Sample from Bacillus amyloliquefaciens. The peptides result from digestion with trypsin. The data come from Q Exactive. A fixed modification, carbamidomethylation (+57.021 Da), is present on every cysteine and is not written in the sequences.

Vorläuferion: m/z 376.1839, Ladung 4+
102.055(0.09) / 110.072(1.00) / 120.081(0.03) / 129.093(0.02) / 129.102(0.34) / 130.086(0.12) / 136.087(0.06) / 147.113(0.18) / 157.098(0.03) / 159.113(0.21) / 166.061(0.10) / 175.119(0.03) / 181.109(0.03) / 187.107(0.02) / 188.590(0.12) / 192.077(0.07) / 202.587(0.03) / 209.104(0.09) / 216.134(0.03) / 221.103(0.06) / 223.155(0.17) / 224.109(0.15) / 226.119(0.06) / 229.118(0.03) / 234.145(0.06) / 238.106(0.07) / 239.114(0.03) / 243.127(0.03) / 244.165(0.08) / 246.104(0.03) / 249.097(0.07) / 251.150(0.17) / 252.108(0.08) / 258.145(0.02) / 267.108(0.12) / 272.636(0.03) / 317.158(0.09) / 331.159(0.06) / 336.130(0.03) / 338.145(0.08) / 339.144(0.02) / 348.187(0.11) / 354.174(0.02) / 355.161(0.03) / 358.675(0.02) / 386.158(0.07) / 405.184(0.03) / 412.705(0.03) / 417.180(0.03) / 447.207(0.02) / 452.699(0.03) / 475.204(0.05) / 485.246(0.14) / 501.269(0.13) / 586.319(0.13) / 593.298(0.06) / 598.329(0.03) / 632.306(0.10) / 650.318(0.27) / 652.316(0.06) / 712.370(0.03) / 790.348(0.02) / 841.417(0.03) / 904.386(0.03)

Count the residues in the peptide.
Residue count: 13.

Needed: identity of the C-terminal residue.
It is lysine (K).

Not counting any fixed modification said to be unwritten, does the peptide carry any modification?
Modifications to report: none.

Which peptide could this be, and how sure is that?
AHEHSVENLHNSK
Confidence: 0.99

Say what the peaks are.
Imm-H (110.07), y1-H2O (129.10), int(SV-CO) (159.11), y1 (147.11), int(LH-CO) (223.16), int(LH) (251.15), y4 (485.25), int(HE) (267.11), y1-NH3 (130.09), y3 (348.19), b2 (209.10), Imm-E (102.06), int(HN) (252.11), b3 (338.15), int(HE-H2O) (249.10), b4++ (238.11), y2 (234.15), b6++ (331.16), b6+++ (221.10), b4 (475.20), y6 (712.37), a2 (181.11), y7 (841.42), int(HE-CO) (239.11), b8 (904.39), b8++ (452.70), y4++ (243.13), y5 (598.33), y2-H2O (216.13), int(VE) (229.12), int(HNS) (339.14), int(SV) (187.11), a4 (447.21), b7 (790.35)

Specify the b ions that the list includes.
b2, b3, b4, b6, b7 and b8.

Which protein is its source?
Ferredoxin--NADP reductase (yumC, A0AAP3YHF4), residues 191 to 203; it is shared, with other genes numbering 1.

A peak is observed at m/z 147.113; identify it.
m/z 147.113: y1, the last residue (K), charge 1+.

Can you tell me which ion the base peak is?
The peak at m/z 110.072 belongs to Imm-H, i.e. the immonium ion of histidine.